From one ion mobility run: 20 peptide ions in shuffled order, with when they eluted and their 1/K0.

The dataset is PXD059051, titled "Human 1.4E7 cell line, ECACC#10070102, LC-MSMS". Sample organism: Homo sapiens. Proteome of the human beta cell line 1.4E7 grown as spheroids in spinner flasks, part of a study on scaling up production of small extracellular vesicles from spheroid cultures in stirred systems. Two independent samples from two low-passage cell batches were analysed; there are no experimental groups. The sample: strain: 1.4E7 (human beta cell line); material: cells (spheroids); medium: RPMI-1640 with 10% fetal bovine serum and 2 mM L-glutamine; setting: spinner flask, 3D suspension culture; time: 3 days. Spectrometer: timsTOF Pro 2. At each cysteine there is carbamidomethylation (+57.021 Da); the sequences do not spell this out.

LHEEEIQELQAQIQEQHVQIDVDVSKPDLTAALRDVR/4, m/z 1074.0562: 37.5 min, 1/K0 1.128
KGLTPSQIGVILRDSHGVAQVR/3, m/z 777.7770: 30.8 min, 1/K0 1.032
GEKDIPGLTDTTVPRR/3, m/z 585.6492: 17.9 min, 1/K0 0.876
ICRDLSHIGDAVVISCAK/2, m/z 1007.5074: 25.6 min, 1/K0 1.164
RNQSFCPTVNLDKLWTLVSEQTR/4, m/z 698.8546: 42.1 min, 1/K0 0.918
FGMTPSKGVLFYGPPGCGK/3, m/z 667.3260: 31.4 min, 1/K0 0.927
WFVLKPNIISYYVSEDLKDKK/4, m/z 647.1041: 40.3 min, 1/K0 0.847
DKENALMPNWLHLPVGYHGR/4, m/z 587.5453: 35.4 min, 1/K0 0.837
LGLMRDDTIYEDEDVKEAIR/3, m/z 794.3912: 28.8 min, 1/K0 1.021
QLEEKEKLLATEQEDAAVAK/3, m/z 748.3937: 18.8 min, 1/K0 0.947
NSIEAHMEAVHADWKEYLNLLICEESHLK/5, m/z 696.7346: 42.1 min, 1/K0 0.910
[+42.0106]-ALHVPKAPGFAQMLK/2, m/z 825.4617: 34.0 min, 1/K0 1.097
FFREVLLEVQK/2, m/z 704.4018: 31.5 min, 1/K0 0.995
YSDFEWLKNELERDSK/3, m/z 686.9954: 35.7 min, 1/K0 0.890
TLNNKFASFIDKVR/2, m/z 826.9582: 30.3 min, 1/K0 1.066
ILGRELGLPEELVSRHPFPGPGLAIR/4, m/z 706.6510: 36.4 min, 1/K0 0.909
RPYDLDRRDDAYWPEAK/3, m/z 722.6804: 20.0 min, 1/K0 0.903
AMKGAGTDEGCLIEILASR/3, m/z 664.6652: 36.7 min, 1/K0 0.856
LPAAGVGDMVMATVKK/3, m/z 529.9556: 31.4 min, 1/K0 0.782
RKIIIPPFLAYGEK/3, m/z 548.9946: 33.0 min, 1/K0 0.802